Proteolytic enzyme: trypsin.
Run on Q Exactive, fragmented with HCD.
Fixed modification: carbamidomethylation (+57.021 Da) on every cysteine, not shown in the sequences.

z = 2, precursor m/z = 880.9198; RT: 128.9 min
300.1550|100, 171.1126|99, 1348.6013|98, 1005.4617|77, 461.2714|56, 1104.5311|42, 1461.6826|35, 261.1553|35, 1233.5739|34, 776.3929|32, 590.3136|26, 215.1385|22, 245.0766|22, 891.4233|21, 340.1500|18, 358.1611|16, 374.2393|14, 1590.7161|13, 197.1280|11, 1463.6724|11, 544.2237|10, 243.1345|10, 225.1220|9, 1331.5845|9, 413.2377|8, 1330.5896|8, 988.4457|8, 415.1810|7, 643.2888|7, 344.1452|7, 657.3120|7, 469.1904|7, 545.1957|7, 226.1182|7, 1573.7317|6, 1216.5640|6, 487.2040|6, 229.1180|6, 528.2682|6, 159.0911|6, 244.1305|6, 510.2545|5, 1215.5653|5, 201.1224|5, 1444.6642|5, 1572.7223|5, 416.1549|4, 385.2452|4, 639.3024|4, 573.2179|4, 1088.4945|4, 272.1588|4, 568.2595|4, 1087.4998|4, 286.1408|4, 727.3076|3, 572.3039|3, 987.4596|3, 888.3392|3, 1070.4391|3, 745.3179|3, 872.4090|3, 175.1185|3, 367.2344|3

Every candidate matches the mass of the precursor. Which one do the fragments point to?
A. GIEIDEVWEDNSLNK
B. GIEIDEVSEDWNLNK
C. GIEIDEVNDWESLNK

(C)
b and y ions matched: 14 for A, 14 for B and 17 for C.

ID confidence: 99%
Fragment annotation: 159.0911 [imm(W)]; 171.1126 [b2]; 201.1224 [int. SL]; 215.1385 [int. IE-28]; 225.1220 [int. IE-18]; 229.1180 [int. ID]; 243.1345 [int. IE]; 244.1305 [y2-17]; 245.0766 [int. DE]; 261.1553 [y2]; 272.1588 [a3]; 300.1550 [b3]; 340.1500 [int. EID-18]; 344.1452 [int. DEV]; 358.1611 [int. EID]; 374.2393 [y3]; 385.2452 [a4]; 413.2377 [b4]; 416.1549 [int. NDW]; 461.2714 [y4]; 487.2040 [int. EIDE]; 510.2545 [b5-18]; 528.2682 [b5]; 545.1957 [int. NDWE]; 572.3039 [y5-18]; 590.3136 [y5]; 639.3024 [b6-18]; 657.3120 [b6]; 776.3929 [y6]; 872.4090 [p-17^2]; 891.4233 [y7]; 987.4596 [y8-18]; 1005.4617 [y8]; 1087.4998 [y9-17]; 1088.4945 [y9-17 iso1]; 1104.5311 [y9]; 1215.5653 [y10-18]; 1216.5640 [y10-18 iso1]; 1233.5739 [y10]; 1330.5896 [y11-18]; 1331.5845 [y11-17]; 1348.6013 [y11]; 1444.6642 [y12-17]; 1461.6826 [y12]; 1572.7223 [y13-18]; 1573.7317 [y13-18 iso1]; 1590.7161 [y13]